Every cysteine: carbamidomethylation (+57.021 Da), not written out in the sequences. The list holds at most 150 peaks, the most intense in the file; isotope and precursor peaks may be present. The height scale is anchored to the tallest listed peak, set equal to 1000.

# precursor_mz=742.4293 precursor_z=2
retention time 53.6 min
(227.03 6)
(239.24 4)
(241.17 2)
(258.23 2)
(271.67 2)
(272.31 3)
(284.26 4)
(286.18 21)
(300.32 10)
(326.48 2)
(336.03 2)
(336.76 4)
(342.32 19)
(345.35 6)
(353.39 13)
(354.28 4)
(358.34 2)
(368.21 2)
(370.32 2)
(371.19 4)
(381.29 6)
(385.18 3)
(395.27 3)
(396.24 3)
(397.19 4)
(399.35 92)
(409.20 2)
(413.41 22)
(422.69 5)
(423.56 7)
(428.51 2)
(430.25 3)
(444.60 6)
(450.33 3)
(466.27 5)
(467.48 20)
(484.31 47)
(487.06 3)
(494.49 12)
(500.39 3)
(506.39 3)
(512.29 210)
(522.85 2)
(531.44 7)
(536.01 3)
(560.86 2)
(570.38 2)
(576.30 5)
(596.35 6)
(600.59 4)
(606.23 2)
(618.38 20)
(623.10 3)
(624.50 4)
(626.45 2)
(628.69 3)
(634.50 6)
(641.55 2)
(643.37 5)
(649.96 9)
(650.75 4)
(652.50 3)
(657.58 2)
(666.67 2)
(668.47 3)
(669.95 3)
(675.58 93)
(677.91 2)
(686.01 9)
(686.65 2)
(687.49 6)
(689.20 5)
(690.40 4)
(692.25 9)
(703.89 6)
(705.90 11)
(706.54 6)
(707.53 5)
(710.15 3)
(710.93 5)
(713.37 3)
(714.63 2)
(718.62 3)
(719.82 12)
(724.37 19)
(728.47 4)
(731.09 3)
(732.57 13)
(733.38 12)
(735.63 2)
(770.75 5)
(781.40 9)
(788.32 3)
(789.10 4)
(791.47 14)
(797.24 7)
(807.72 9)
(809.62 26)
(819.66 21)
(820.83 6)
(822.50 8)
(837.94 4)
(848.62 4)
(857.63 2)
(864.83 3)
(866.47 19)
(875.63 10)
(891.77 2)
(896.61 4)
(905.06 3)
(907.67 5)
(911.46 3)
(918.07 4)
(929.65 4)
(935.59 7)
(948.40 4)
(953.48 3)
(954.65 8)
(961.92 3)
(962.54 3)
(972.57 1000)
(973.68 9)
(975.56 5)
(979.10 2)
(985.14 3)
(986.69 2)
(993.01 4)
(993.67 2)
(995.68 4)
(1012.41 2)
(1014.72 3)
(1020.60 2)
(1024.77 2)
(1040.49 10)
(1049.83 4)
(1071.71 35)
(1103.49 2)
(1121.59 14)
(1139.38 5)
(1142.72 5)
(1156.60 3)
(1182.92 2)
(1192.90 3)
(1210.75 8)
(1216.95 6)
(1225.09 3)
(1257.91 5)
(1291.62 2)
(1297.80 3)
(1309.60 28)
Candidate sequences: {"ILDAVPSIGSSVAVR": 0.90}
Elemental formula: C65H114N18O21
Monoisotopic mass: 1482.8406 Da
Mass error: +2.3 ppm
Intensity explained: 65%
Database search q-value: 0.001
Measured neutral mass: 1482.844 Da
Cleavage: one end was not made by the enzyme
Fragment annotation: b(4) 413.41, a(5) 484.31, b(5) 512.29, y(6) 618.38, y(7) 675.58, b(8) 809.62, y(10) 972.57, y(10) 13C 973.68, y(11) 1071.71, b(14) 1309.60

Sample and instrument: The origin of the sample is Oncorhynchus mykiss. The sample: material: egg; extract: 1% SDS lysate, in-gel trypsin digest. Peptides were produced with trypsin as the protease. Precursors were fragmented using CID; instrument: LTQ Orbitrap Elite. Fragment m/z values are accurate only to about 0.5.